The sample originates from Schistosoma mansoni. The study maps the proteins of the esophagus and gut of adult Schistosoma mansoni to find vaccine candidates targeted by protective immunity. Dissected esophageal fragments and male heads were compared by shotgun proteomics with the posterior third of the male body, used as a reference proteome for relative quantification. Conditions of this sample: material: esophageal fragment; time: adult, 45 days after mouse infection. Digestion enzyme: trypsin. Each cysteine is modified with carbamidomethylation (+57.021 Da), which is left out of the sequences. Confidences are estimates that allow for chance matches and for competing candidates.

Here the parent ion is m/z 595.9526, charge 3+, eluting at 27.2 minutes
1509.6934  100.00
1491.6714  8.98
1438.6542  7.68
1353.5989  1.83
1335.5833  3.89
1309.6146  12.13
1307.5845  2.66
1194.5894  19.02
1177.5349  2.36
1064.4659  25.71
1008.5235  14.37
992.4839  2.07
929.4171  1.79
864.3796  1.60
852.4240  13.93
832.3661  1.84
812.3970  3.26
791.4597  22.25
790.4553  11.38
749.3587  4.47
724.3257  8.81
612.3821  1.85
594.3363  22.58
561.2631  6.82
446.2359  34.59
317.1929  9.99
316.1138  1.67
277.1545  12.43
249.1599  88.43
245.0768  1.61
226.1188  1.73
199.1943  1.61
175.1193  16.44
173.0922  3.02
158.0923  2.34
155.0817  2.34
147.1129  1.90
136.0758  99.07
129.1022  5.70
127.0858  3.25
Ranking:
#1 YIAEDADRKYDEAAR (secure)
PTMs: none; Formula: C76H116N22O28; Calculated mass: 1784.8329 Da; Precursor error: +1.7 ppm; Measured neutral mass: 1784.836 Da; Order taken from the database: Y1-I2, A6-D7
Peak annotations: 175.1193 is y1; 317.1929 is y3; 446.2359 is y4; 561.2631 is y5; 724.3257 is y6; 852.4240 is y7; 1008.5235 is y8; 1194.5894 is y10; 1309.6146 is y11; 1438.6542 is y12; 1509.6934 is y13; 277.1545 is b2; 158.0923 is y1-NH3; 1491.6714 is y13-H2O; 249.1599 is a2; 245.0768 is ED internal; 316.1138 is AED internal; 136.0758 is imm Y